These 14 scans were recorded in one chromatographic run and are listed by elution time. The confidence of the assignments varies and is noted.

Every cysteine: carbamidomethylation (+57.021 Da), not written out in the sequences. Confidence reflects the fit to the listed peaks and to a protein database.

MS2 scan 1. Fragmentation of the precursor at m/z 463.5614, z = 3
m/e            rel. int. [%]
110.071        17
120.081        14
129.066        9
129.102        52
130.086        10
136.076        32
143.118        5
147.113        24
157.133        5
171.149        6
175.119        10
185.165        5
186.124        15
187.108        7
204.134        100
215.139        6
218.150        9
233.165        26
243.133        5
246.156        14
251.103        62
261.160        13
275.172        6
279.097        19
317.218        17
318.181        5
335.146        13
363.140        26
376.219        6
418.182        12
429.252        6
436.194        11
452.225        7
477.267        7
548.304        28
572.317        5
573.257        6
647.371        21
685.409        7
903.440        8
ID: GALENPETKDDAK via the M+1 peak
Assignment confidence: 80%
Explained peaks: b2 (129.07), y1-H2O (129.10), y1-NH3 (130.09), y1 (147.11), y2 (218.15), y8 2+ (452.23), y8 (903.44)

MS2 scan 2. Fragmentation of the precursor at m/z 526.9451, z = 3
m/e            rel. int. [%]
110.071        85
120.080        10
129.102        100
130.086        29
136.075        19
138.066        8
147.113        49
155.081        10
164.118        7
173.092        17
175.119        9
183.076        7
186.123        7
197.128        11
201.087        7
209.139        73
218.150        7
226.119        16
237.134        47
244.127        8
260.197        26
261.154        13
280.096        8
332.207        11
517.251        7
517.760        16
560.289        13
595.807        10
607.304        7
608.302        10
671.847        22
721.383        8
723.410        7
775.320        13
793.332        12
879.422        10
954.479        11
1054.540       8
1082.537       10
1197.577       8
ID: HVLQGERPMAAQNK
Assignment confidence: 90%
Modified residues: none; Formula: C66H111N23O20S
Explained peaks: imm(H) (110.07), y1-H2O (129.10), y1-NH3 (130.09), y1 (147.11), a2 (209.14), b2 (237.13), y2-NH3 (244.13), y2 (261.15), b3-H2O (332.21), b10 2+ (560.29), b11 2+ (595.81), y12 2+ (671.85), y13 2+ (721.38)

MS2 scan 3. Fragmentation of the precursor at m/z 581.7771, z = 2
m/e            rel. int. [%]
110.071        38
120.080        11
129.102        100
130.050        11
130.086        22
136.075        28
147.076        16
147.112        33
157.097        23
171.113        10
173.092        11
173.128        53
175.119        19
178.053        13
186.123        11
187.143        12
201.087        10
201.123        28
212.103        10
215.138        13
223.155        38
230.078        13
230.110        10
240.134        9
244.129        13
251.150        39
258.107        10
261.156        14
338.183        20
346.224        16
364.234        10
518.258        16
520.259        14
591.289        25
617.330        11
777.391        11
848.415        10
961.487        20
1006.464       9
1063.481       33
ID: VGGGDSVACVNK
Assignment confidence: 99%
Modified residues: only the fixed ones; Formula: C46H79N15O18S
Explained peaks: a2 (129.10), y1-NH3 (130.09), y1 (147.11), b2 (157.10), a3 (186.12), internal-GGD (230.08), y2-NH3 (244.13), y2 (261.16), y4 (520.26), y5 (591.29), y7 (777.39), y10 (1006.46), y11 (1063.48)

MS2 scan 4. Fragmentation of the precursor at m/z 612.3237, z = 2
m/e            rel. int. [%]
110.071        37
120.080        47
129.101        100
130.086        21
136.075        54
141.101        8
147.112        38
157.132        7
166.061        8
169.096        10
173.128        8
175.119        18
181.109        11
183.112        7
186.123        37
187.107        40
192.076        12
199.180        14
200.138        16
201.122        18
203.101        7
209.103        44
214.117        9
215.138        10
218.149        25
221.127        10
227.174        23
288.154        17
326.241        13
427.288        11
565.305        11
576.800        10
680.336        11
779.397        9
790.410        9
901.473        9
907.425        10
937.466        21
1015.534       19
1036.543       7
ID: AHNNVLEEVAK
Assignment confidence: 99%
Modified residues: none; Formula: C52H86N16O18
Explained peaks: imm(H) (110.07), y1-H2O (129.10), y1-NH3 (130.09), y1 (147.11), a2 (181.11), y2-H2O (200.14), y2-NH3 (201.12), b2 (209.10), y2 (218.15), y5 2+ (288.15), y10 2+ (576.80), b8 (907.43), y9 (1015.53)

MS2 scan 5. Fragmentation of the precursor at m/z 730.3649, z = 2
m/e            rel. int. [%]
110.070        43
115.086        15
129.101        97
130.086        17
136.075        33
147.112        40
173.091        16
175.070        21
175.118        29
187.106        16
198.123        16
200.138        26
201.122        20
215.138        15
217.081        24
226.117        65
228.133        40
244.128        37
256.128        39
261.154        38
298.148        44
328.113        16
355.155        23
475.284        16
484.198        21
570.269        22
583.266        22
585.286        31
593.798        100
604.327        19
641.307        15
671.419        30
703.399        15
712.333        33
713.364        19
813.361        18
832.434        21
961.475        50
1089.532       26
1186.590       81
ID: SSVPQEEVETINK
Assignment confidence: 99%
Modified residues: none; Formula: C61H102N16O25
Explained peaks: y1-H2O (129.10), y1-NH3 (130.09), y1 (147.11), b2 (175.07), internal-SV (187.11), internal-PQ-CO (198.12), internal-IN-CO (200.14), internal-TI (215.14), internal-PQ (226.12), internal-IN (228.13), y2-NH3 (244.13), b3-H2O (256.13), y2 (261.15), y4 (475.28), internal-PQEE (484.20), internal-PQEEV (583.27), y10-NH3 2+ (585.29), y10 2+ (593.80), y5 (604.33), y6 (703.40), y7 (832.43), y8 (961.48), y9 (1089.53), y10 (1186.59)

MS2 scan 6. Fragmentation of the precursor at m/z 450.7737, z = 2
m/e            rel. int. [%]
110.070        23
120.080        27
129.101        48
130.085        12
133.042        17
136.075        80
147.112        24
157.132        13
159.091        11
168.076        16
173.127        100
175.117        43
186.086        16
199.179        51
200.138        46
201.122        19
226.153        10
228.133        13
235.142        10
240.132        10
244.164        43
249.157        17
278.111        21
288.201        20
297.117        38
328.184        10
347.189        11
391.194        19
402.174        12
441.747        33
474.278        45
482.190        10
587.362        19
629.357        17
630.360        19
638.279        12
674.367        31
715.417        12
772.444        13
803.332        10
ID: QGKIWIR
Assignment confidence: 80%
Explained peaks: imm(W) (159.09), b2-H2O (168.08), y1 (175.12), b2 (186.09), y2 (288.20), y3 (474.28), y4 (587.36)

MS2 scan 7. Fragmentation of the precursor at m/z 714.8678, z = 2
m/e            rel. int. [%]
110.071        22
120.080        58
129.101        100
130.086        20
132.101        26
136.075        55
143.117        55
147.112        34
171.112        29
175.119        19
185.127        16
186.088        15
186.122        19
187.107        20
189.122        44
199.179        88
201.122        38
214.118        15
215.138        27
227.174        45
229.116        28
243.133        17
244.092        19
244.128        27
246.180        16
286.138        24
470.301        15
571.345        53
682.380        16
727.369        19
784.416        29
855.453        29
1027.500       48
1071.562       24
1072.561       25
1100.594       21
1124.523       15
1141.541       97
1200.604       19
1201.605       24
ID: KLLDQGEAGDNVGL
Assignment confidence: 99%
Modified residues: none; Formula: C60H101N17O23
Explained peaks: y1 (132.10), y2-H2O (171.11), y2 (189.12), internal-AGD (244.09), b7 (784.42), b8 (855.45), b10 (1027.50), b11-NH3 (1124.52), b11 (1141.54)

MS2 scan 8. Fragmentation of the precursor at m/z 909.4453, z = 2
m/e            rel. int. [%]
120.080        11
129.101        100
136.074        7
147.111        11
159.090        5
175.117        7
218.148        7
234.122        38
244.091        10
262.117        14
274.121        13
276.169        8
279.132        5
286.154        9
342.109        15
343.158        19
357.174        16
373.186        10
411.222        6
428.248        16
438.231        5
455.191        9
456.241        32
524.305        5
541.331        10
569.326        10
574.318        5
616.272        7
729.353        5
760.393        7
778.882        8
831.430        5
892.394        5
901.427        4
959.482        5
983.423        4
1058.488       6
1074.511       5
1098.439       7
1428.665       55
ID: NFKPEQDQAWQDLAK
Assignment confidence: 99%
Modified residues: none; Formula: C81H120N22O26
Explained peaks: imm(F) (120.08), y1-H2O (129.10), y1 (147.11), imm(W) (159.09), y2 (218.15), a2 (234.12), b2 (262.12), internal-QDL (357.17), b3-NH3 (373.19), y4-H2O (428.25), y5 (574.32), y6 (760.39), y13 2+ (778.88), y7 (831.43), y8 (959.48), b9 (1058.49), y9 (1074.51), y12 (1428.67)

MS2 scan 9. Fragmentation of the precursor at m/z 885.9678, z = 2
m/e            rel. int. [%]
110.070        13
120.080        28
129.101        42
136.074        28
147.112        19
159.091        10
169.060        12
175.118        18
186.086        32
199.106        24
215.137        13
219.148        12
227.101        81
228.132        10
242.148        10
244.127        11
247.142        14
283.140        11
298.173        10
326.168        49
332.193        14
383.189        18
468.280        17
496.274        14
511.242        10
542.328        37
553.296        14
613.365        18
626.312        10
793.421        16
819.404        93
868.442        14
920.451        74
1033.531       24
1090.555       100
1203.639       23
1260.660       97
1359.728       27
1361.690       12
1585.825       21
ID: GQPEVGLGITPGFGGTQR
Assignment confidence: 90%
Modified residues: none; Formula: C77H123N23O25
Explained peaks: imm(F) (120.08), b2-NH3 (169.06), y1 (175.12), b2 (186.09), internal-TP (199.11), internal-IT (215.14), internal-PE (227.10), internal-GLG (228.13), b3 (283.14), internal-PEV (326.17), internal-PEVG (383.19), internal-PEVGL (496.27), internal-PEVGLG (553.30), y16 2+ (793.42), y8 (819.40), y9 (920.45), y10 (1033.53), y11 (1090.56), y12 (1203.64), y13 (1260.66), y14 (1359.73), y16 (1585.83)

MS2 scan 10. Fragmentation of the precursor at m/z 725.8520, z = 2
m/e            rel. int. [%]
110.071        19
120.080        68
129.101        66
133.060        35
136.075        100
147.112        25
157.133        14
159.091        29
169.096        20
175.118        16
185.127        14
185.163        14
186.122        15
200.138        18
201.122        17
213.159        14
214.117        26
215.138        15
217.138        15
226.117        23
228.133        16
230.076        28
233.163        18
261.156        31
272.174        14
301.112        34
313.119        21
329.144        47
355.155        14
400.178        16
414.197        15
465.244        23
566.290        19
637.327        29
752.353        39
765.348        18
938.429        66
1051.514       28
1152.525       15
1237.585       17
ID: VNDALWDATGFNK
Assignment confidence: 99%
Modified residues: none; Formula: C65H95N17O21
Explained peaks: imm(F) (120.08), y1-H2O (129.10), y1 (147.11), internal-AL-CO (157.13), imm(W) (159.09), internal-AL (185.13), a2 (186.12), b2 (214.12), internal-ND (230.08), y2 (261.16), internal-NDA (301.11), b3 (329.14), b4 (400.18), internal-NDAL (414.20), y4 (465.24), y5 (566.29), y6 (637.33), y7 (752.35), y8 (938.43), y9 (1051.51), y11 (1237.59)

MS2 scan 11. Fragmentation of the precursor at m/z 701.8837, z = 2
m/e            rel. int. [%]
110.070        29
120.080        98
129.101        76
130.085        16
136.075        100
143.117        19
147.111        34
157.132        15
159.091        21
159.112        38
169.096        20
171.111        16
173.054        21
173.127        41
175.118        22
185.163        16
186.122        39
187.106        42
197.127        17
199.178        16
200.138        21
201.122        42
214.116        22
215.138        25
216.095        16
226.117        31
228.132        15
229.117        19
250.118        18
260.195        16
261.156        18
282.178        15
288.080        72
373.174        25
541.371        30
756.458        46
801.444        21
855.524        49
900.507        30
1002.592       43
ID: GDDLFVTNPAILK
Assignment confidence: 99%
Modified residues: none; Formula: C64H103N15O20
Explained peaks: imm(F) (120.08), y1-H2O (129.10), y1-NH3 (130.09), y1 (147.11), b2 (173.05), y2 (260.20), internal-PAI (282.18), b3 (288.08), y5 (541.37), y7 (756.46), y8 (855.52), y9 (1002.59)

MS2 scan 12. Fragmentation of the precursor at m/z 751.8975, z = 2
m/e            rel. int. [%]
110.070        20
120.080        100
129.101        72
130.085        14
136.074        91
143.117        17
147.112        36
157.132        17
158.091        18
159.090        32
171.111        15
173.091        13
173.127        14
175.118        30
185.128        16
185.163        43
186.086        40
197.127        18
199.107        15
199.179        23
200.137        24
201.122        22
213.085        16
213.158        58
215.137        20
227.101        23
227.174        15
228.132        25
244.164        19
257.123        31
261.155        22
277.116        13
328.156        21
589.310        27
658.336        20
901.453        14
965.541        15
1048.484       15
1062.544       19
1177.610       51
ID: no reliable match

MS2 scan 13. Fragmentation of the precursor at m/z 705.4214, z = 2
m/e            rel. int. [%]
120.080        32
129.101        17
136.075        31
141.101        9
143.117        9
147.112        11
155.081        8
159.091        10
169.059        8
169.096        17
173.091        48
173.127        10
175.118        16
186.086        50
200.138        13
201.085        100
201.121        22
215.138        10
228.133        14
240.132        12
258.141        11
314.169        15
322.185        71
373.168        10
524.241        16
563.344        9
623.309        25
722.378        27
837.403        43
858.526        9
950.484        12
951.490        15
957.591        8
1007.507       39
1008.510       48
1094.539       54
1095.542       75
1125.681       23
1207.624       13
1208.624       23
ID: ANVPAVELGSIVIK
Assignment confidence: 85%
Modified residues: none; Formula: C64H112N16O19
Explained peaks: y1-H2O (129.10), y1 (147.11), b2-NH3 (169.06), b2 (186.09), y11 2+ (563.34), y8 (858.53), y9 (957.59), y11 (1125.68)

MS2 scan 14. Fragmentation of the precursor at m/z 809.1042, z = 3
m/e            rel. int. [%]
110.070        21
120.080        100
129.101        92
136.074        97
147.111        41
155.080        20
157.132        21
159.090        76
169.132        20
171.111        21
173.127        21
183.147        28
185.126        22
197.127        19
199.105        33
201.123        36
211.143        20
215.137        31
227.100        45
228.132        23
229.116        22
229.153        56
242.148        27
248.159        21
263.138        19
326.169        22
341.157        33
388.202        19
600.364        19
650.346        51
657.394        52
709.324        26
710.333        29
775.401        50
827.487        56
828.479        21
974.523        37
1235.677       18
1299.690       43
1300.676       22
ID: ATWVAGALAGVEPEVM(+15.99)GLGPIAATK
Assignment confidence: 90%
Modified residues: oxidation on M16; Formula: C109H177N27O33S
Explained peaks: y1-H2O (129.10), y1 (147.11), b2-H2O (155.08), imm(W) (159.09), internal-VAG (228.13), internal-GAL (242.15), y2 (248.16), internal-VEP (326.17), b3-H2O (341.16), y6 (600.36), y13 2+ (650.35), y7 (657.39), y9 (827.49), y10 (974.52), y13 (1299.69)

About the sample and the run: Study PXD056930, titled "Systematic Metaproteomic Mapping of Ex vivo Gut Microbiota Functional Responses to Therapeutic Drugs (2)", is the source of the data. Sample details: organism: human gut metagenome; material: feces (ex vivo cultured gut microbiota). Digestion: trypsin. Run on Orbitrap Exploris 480, fragmented with HCD.